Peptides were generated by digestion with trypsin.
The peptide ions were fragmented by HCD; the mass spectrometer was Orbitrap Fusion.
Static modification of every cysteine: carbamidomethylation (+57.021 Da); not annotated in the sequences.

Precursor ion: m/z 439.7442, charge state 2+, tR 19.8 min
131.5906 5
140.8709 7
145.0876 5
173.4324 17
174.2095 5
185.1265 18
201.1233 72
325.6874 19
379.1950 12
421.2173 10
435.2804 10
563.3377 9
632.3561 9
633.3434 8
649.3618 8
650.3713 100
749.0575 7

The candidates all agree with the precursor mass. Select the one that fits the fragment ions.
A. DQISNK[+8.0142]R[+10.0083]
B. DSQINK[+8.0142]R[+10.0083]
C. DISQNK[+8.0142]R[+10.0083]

Option C: DISQNK[+8.0142]R[+10.0083].

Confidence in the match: 0.99
Matched peaks: 185.1265: y1; 201.1233: a2; 325.6874: y5++; 435.2804: y3; 563.3377: y4; 632.3561: y5-H2O; 633.3434: y5-NH3; 650.3713: y5